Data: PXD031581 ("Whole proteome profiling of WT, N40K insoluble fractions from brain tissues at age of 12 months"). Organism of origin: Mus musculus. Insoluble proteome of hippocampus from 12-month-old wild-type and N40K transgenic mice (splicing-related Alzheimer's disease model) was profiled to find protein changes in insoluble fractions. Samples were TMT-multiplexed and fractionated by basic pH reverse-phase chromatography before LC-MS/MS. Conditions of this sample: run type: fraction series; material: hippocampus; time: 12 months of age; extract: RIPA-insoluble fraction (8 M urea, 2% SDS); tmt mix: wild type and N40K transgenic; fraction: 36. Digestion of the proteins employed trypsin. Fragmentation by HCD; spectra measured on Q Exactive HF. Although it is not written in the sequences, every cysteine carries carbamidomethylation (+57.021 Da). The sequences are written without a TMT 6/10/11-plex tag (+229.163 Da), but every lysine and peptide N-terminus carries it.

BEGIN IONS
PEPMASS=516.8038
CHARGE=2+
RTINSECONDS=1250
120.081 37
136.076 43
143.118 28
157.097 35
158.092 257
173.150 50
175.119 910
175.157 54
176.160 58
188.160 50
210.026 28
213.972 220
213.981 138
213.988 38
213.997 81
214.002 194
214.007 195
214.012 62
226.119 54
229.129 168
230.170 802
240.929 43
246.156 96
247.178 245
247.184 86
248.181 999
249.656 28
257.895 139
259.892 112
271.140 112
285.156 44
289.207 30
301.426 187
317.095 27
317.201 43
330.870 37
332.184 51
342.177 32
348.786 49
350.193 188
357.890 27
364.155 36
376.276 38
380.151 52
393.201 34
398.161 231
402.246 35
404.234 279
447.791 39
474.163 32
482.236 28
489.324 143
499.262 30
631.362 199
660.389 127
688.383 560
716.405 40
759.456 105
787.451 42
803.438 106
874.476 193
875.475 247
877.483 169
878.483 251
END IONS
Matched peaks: {"y(1)-NH3": 158.092, "y(1)": 175.119, "y(2)-NH3": 229.129, "whole tag": 230.170, "y(2)": 246.156, "int(NGV)": 271.140, "int(ING)": 285.156, "a(1)": 289.207, "b(1)": 317.201, "int(NGVA)": 342.177, "y(7)-NH3(2+)": 350.193, "y(4)": 402.246, "b(2)": 404.234, "a(3)": 489.324, "y(5)-NH3": 499.262, "b(4)": 631.362, "a(5)": 660.389, "b(5)": 688.383, "y(7)": 716.405, "a(6)": 759.456, "b(6)": 787.451}
Sequences that fit: {"SSINGVAR": 0.99}
Modifications: only the fixed ones | Formula: C40[13C]4H78N13[15N]O14 | Theoretical neutral mass: 1031.5926 Da | Precursor error: +0.4 ppm | Explained intensity: 47% | Bonds covered: 6 of 7 | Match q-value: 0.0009 | Taxon: Mus musculus | Residues the ladder does not order: I3-N4